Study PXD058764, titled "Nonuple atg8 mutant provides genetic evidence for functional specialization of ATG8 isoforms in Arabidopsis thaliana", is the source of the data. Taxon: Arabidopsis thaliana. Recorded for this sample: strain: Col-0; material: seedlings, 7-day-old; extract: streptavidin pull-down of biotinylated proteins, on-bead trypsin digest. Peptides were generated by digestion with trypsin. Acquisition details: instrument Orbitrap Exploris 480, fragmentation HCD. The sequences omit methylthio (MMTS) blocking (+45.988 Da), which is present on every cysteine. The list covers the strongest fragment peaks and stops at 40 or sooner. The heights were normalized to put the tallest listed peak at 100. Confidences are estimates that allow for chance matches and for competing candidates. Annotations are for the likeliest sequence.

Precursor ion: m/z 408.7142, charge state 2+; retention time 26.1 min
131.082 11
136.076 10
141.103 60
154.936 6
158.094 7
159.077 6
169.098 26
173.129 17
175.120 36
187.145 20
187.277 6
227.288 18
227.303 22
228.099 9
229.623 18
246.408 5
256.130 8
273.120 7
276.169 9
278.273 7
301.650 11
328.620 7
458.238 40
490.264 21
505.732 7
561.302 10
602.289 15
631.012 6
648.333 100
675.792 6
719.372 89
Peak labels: y6 648.333; y7 719.372; a2 141.103; y1 175.120; b2 169.098; y4 490.264; internal-AS-CO 131.082; y5 561.302; b3 256.130; y2-NH3 273.120; y1-NH3 158.094; internal-AS 159.077
Likeliest peptide: PASASLDR
Posterior probability: 99%
Other possibilities: none in contention
Chemical formula: C33H57N11O13; Precursor mass error: +0.1 ppm; Bond coverage: 5 of 7; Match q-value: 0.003; Observed mass: 815.414 Da